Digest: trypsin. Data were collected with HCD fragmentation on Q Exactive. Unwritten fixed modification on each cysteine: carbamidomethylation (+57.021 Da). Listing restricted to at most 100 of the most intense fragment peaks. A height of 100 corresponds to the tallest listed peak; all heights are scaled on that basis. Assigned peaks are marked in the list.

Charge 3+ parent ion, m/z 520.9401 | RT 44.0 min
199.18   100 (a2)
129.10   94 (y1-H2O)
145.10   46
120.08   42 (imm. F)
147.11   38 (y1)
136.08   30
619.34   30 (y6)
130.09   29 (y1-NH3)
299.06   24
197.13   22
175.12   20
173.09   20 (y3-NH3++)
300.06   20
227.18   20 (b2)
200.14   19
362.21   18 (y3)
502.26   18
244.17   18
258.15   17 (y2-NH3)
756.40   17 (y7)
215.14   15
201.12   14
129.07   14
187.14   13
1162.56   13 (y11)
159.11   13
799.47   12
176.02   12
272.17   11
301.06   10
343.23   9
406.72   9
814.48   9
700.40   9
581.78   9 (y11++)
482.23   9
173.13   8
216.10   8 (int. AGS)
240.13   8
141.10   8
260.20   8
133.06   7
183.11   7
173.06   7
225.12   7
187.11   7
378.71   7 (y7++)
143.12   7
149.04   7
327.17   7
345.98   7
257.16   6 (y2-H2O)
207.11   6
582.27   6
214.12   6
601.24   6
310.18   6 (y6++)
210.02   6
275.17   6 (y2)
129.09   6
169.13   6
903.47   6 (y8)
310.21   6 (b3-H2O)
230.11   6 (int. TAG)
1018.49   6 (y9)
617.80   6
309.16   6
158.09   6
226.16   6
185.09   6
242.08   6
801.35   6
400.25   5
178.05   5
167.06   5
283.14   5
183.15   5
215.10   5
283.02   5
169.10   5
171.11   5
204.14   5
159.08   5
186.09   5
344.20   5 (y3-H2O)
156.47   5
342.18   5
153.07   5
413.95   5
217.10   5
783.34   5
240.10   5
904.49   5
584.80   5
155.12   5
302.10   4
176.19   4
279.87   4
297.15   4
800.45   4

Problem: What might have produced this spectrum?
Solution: IITAGSDFHGSISQK, secure, 99%

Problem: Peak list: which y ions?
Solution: y1, y2, y3, y6, y7, y8, y9 and y11.

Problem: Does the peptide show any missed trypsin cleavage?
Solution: No, none.